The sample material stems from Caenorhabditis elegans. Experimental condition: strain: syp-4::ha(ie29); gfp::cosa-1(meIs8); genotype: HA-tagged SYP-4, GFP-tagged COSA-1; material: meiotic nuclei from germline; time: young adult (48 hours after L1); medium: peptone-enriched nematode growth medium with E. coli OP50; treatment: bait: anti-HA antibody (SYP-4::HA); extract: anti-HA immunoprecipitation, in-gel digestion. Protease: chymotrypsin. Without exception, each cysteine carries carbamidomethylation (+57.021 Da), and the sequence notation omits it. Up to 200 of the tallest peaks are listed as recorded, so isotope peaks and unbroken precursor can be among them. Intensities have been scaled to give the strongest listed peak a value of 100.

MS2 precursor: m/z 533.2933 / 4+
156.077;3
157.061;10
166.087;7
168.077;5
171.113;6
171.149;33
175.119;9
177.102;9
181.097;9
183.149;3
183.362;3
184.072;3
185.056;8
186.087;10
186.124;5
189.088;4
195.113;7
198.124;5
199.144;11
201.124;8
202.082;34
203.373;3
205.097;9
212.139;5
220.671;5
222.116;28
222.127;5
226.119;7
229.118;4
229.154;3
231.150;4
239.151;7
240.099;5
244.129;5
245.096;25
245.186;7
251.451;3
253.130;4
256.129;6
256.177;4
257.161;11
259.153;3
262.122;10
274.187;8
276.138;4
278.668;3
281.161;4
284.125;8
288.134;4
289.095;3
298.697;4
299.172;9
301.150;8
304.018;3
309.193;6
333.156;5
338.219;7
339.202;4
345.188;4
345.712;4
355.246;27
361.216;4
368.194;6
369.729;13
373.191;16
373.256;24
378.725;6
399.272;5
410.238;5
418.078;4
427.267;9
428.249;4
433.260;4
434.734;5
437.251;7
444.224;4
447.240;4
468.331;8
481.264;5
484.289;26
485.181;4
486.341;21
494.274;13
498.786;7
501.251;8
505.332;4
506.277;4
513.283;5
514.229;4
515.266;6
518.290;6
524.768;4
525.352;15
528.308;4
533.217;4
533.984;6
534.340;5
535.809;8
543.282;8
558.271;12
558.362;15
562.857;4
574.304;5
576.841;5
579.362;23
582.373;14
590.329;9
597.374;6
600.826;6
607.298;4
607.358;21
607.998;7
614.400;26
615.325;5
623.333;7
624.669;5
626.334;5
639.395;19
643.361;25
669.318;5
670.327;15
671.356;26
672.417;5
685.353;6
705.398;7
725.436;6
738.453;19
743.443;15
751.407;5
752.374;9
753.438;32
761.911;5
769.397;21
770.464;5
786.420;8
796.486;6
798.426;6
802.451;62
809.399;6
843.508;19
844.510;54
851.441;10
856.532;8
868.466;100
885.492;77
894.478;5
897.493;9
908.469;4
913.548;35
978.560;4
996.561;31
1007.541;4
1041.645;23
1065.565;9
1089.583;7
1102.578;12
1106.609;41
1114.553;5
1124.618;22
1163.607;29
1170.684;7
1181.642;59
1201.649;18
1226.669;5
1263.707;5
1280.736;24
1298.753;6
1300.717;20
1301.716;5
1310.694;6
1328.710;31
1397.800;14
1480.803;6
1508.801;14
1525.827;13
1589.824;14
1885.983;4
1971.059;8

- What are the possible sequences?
  1. VVRIGGGNDKQGFPM(+15.99)KQGIL [99%]

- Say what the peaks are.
    245.186 y2 +IL
  558.362 y5 +KQG
  705.398 y6 +M(+15.99)
  802.451 y7 +P
  199.144 b2 +VV
  355.246 b3 +R
  468.331 b4 +I
  525.352 b5 +G
  582.373 b6 +G
  639.395 b7 +G
  753.438 b8 +N
  868.466 b9 +D
  434.734 b9++
  996.561 b10 +K
  498.786 b10++
  1124.618 b11 +Q
  1181.642 b12 +G
  1328.710 b13 +F
  1885.983 b18
  738.453 y7-CH4SO
  623.333 y11-NH3++
  1007.541 y19-NH3++
  338.219 b3-NH3
  851.441 b9-NH3
  1106.609 b11-H2O
  1310.694 b13-H2O
  1508.801 b15-CH4SO
  171.149 a2
  1300.717 a13
  299.172 int(QGI)
  333.156 int(QGF)
  373.191 int(PM(+15.99)K)
  427.267 int(KQGI)
  501.251 int(PM(+15.99)KQ)
  558.271 int(PM(+15.99)KQG)
  671.356 int(PM(+15.99)KQGI)
  1301.716 a13 13C